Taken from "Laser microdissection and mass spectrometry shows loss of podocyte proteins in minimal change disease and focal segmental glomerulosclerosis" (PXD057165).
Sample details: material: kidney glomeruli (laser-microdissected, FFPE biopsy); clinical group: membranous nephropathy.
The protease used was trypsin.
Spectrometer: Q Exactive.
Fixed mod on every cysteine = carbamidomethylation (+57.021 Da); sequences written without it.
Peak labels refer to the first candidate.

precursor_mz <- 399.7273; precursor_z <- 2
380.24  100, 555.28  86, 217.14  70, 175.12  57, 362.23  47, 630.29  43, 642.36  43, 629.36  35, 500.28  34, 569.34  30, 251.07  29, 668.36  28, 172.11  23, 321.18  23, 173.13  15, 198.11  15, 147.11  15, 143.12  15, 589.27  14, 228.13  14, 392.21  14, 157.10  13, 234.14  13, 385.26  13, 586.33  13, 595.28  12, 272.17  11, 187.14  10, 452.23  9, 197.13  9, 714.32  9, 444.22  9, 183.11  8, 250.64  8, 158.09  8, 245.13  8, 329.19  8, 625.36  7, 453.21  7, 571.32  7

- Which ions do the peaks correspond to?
  157.10 = b2; 158.09 = y1-NH3; 175.12 = y1; 228.13 = b3; 250.64 = y4²⁺; 500.28 = y4; 571.32 = y5; 642.36 = y6

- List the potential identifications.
  GVAAPVER [95%]

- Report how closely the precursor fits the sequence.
  Referenced to the computed m/z of 399.7271, the error is +0.6 ppm.

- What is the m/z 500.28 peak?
  At m/z 500.28 the ion is y4, which denotes the last 4 residues (PVER), charge 1+.

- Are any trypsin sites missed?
  No site was missed.